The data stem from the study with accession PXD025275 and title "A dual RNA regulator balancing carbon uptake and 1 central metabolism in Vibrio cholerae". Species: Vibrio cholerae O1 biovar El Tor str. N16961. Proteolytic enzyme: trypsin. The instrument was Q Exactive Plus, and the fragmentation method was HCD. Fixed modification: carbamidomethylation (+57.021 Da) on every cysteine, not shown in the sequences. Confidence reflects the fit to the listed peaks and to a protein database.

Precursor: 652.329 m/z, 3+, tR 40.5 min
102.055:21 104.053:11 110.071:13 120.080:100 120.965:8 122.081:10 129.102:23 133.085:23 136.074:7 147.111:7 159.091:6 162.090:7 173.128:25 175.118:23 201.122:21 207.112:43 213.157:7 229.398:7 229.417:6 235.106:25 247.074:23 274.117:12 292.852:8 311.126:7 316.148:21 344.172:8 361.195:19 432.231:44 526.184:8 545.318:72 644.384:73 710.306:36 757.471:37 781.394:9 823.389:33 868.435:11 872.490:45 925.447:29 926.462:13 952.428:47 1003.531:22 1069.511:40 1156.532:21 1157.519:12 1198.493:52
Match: AIHGSEDLEMDIVLAWR (very high)
Chemical formula: C86H135N23O27S
Intensity explained: 54%
Bonds covered: 10 of 16
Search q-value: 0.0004
Order not fixed by the main ion series: A1-D7
Ion assignments:
102.055 21 immonium E
104.053 11 immonium M
110.071 13 immonium H
120.080 100 n/a
120.965 8 n/a
122.081 10 n/a
129.102 23 n/a
133.085 23 n/a
136.074 7 n/a
147.111 7 n/a
159.091 6 immonium W
162.090 7 n/a
173.128 25 n/a
175.118 23 y1
201.122 21 n/a
207.112 43 n/a
213.157 7 int. IV
229.398 7 n/a
229.417 6 n/a
235.106 25 n/a
247.074 23 int. MD
274.117 12 n/a
292.852 8 n/a
311.126 7 n/a
316.148 21 n/a
344.172 8 y2-NH3
361.195 19 y2
432.231 44 y3
526.184 8 n/a
545.318 72 y4
644.384 73 y5
710.306 36 b7
757.471 37 y6
781.394 9 n/a
823.389 33 b8
868.435 11 n/a
872.490 45 y7
925.447 29 n/a
926.462 13 n/a
952.428 47 b9
1003.531 22 y8
1069.511 40 n/a
1156.532 21 n/a
1157.519 12 n/a
1198.493 52 b11